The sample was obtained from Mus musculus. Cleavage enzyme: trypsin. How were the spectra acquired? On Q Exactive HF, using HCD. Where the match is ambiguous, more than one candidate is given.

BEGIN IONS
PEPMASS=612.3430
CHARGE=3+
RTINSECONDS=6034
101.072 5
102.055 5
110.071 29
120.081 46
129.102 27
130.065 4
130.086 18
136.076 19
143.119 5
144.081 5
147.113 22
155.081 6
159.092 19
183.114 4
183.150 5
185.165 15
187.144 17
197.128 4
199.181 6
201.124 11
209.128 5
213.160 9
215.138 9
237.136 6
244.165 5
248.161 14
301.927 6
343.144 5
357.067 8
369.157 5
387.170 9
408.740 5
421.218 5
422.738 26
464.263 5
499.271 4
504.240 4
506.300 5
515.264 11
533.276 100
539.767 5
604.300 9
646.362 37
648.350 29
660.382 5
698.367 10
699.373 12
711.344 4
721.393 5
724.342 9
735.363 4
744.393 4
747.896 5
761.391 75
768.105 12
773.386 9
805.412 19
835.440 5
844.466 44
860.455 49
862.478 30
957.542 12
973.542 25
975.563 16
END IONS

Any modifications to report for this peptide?
None.

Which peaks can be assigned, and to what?
* 147.113 = y1 +K
* 248.161 = y2 +T
* 533.276 = y5 +PGM
* 646.362 = y6 +L
* 761.391 = y7 +D
* 860.455 = y8 +V
* 973.542 = y9 +L
* 421.218 = b4
* 648.350 = b6 +LN
* 862.478 = b8 +LT
* 975.563 = b9 +L
* 129.102 = y1-H2O
* 130.086 = y1-NH3
* 515.264 = y5-H2O
* 844.466 = b8-H2O
* 422.738 = b8-H2O^2
* 155.081 = int(PG)
* 185.165 = int(VL-CO)
* 187.144 = int(LT-CO)
* 197.128 = int(LT-H2O)
* 213.160 = int(VL)
* 215.138 = int(LT)
* 237.136 = int(HV)
* 387.170 = int(PGMT)
* 464.263 = int(HVLN)
* 110.071 = imm(H)

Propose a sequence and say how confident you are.
1) SPHVLNLTLVDLPGMTK | 0.99

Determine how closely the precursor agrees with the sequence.
The theoretical m/z is 612.3414, which gives an error of +2.7 ppm.